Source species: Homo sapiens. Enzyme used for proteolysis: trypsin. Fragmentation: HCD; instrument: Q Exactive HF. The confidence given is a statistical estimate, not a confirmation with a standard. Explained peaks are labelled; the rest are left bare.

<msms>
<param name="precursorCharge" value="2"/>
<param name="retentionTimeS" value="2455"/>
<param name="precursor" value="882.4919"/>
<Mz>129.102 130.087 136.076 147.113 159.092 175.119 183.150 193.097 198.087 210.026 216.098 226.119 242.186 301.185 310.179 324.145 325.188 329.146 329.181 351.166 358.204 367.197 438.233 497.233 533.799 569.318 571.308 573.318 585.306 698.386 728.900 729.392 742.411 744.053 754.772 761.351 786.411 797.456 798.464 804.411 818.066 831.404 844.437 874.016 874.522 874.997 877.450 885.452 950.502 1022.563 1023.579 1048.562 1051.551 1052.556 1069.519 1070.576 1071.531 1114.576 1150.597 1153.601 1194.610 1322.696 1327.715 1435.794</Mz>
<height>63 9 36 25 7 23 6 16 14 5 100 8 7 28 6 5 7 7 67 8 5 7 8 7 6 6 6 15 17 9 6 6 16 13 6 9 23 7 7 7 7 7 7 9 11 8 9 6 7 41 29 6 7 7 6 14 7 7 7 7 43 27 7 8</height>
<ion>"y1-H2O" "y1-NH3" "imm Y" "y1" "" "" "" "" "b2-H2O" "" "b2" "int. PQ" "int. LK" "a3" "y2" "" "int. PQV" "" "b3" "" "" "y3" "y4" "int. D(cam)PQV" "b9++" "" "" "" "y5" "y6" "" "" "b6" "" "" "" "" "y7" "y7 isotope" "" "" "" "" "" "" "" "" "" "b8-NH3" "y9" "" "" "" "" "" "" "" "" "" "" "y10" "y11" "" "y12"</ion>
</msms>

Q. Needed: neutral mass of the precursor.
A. 1762.969 Da. Working: subtract the proton mass 1.00728 from the m/z, then multiply by 2.

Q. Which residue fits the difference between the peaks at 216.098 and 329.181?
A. The step is 113.083; leucine or isoleucine (L/I) has residue mass 113.084 and matches it.

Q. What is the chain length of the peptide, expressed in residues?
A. Peptide length = 15 residues.

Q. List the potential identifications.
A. {"SQLLKD(cam)PQVLFAGYK": 0.85}

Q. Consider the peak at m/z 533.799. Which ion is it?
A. m/z 533.799 corresponds to b9++, i.e. the first 9 residues (SQLLKDPQV), charge 2+.

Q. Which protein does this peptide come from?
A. DNA-directed RNA polymerase II subunit RPB11-b2 (POLR2J3, Q9H1A7), residues 47 to 61; the same sequence is also encoded elsewhere (other genes: 2).

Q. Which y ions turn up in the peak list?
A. y1, y2, y3, y4, y5, y6, y7, y9, y10, y11 and y12.